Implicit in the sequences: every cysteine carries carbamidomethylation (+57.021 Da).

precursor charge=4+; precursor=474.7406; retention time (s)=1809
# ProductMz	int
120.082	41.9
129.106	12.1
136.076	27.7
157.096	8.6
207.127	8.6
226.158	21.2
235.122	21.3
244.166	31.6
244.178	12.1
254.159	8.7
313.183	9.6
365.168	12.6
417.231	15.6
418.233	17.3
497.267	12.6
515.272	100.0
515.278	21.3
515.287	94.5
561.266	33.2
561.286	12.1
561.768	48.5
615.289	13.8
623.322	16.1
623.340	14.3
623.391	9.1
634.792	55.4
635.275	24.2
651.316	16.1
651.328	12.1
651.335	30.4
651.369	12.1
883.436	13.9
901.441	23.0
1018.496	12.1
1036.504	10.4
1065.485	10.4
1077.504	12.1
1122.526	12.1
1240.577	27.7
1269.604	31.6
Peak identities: {"F immonium": 120.08, "Y immonium": 136.08, "y3-H2O++": 157.10, "int PH-CO": 207.13, "y2-H2O": 226.16, "int PH": 235.12, "y2": 244.17, "y3-H2O": 313.18, "b3": 417.23, "y4": 418.23, "y5-H2O": 497.27, "y5": 515.29, "b9++": 561.27, "y11++": 623.32, "b10++": 634.79, "b5": 651.34, "b7-H2O": 883.44, "b7": 901.44}
Interpretation: YPRPHYSYGFIPSSPK [99%]
Molecular formula: C91H126N22O23; Theoretical neutral mass: 1894.9366 Da; Error: -1.8 ppm; Explained intensity: 52%; Bond coverage: 8 of 15; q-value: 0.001; Protein match: Proline rich, lacrimal 1 (Prol1, E9PYQ4); Protein positions: 45-60

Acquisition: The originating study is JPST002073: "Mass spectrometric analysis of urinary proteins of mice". Sample origin: Mus musculus. Conditions of this sample: material: urine. Enzymatic digestion was performed using trypsin. MS instrument: TripleTOF 5600.